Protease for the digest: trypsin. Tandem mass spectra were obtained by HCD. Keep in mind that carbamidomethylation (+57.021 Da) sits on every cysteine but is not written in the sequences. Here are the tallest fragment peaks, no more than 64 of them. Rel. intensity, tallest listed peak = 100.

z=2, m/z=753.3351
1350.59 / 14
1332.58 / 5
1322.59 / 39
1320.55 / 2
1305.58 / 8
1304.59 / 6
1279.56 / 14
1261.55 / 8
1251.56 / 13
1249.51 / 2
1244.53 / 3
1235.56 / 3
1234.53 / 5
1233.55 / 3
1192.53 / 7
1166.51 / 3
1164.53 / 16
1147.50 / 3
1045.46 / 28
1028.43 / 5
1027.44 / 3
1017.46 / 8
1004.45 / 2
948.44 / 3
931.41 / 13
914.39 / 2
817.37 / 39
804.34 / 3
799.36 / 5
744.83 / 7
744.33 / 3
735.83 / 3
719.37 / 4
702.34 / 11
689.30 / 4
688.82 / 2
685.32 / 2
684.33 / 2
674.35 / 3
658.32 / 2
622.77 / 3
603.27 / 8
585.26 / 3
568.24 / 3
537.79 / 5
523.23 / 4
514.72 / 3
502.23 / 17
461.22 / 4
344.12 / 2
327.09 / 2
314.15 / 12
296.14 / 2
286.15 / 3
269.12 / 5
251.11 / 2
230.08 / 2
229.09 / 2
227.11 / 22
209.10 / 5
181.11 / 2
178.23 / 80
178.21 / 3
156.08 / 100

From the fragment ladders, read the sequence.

Precursor m/z = 753.3351, charge = 2+, neutral mass = 1504.656 Da.

y series, read from the C-terminus, beginning at water plus a proton (19.018):
y1 156.08: +137.06 = H
y2 227.11: +71.03 = A
y3 314.15: +87.04 = S
y4 461.22: +147.07 = F
y6 689.30: +228.08 = a gap that may be M + P, or N + N (this step gives no order)
y7 804.34: +115.04 = D
y9 1004.45: +200.11 = a gap that may be L/I + S, or T + V (this step gives no order)
Between the last y ion and the whole peptide (MH+): 501.21 = a gap of unknown composition

b ions in order from the N-terminus, measured from a proton (1.007):
b2 286.15: +285.14 = a gap that may be E + R, or V + W (this step gives no order)
b4 502.23: +216.08 = a gap that may be D + T, or E + S (this step gives no order)
b5 603.27: +101.04 = T
b6 702.34: +99.07 = V
b7 817.37: +115.03 = D
b8 931.41: +114.04 = N
b9 1045.46: +114.05 = N
b10 1192.53: +147.07 = F
b11 1279.56: +87.03 = S
b12 1350.59: +71.03 = A
How far from the last b ion to MH+ minus water? 137.06 = H

Putting the steps together: [gap 285.14][gap 216.08]TVDNNFSAH. This is not a full sequence.

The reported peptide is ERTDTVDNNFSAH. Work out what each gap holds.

The gap of 285.14 is ER, calculated 285.144.
The gap of 216.08 is TD, calculated 216.075.
Calculated mass 1504.654 Da; observed 1504.656 Da.

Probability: 99%
Peak identities: 156.08: y1 | 209.10: y2-H2O | 227.11: y2 | 229.09: internal-NN | 230.08: internal-DN | 269.12: b2-NH3 | 286.15: b2 | 296.14: y3-H2O | 314.15: y3 | 344.12: internal-DNN | 461.22: y4 | 502.23: b4 | 514.72: b9-NH3++ | 523.23: b9++ | 585.26: b5-H2O | 603.27: b5 | 674.35: a6 | 684.33: b6-H2O | 685.32: b6-NH3 | 688.82: y12++ | 689.30: y6 | 702.34: b6 | 744.33: prec-H2O++ | 744.83: prec-NH3++ | 799.36: b7-H2O | 804.34: y7 | 817.37: b7 | 914.39: b8-NH3 | 931.41: b8 | 1004.45: y9 | 1017.46: a9 | 1027.44: b9-H2O | 1028.43: b9-NH3 | 1045.46: b9 | 1164.53: a10 | 1192.53: b10 | 1251.56: a11 | 1261.55: b11-H2O | 1279.56: b11 | 1322.59: a12 | 1332.58: b12-H2O | 1350.59: b12